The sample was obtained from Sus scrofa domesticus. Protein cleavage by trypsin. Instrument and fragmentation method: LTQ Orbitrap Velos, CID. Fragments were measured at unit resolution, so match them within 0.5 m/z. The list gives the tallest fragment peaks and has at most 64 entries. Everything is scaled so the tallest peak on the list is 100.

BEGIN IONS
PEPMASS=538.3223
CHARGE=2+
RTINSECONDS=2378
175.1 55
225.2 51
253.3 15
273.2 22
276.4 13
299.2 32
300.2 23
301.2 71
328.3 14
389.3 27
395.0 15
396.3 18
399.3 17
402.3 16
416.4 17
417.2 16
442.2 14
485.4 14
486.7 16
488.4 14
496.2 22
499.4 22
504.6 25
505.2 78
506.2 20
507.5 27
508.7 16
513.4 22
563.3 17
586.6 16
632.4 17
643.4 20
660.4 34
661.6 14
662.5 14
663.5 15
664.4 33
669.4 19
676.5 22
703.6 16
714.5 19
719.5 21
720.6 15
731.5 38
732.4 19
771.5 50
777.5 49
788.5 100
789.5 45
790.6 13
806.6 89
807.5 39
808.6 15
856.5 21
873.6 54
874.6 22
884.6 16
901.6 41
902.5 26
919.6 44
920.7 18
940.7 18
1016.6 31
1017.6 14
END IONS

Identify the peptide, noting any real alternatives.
{"RLSGVFAGIR": 0.99}

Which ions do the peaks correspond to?
788.5 = b(8); 806.6 = y(8); 175.1 = y(1); 789.5 = b(8) 13C; 919.6 = y(9); 901.6 = b(9); 807.5 = y(8) 13C; 731.5 = b(7); 660.4 = b(6); 902.5 = b(9) 13C; 513.4 = b(5); 719.5 = y(7); 643.4 = b(6)-NH3; 732.4 = b(7) 13C; 714.5 = b(7)-NH3; 396.3 = b(4)-H2O; 920.7 = y(9) 13C; 416.4 = y(4); 632.4 = a(6); 399.3 = y(4)-NH3; 563.3 = y(5); 884.6 = b(9)-NH3; 395.0 = b(8)++ or y(8)-H2O++; 485.4 = a(5); 328.3 = y(3)-NH3; 662.5 = y(6); 661.6 = b(6) 13C

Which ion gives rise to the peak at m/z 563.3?
It is y(5) at m/z 563.3: the last 5 residues (FAGIR), charge 1+.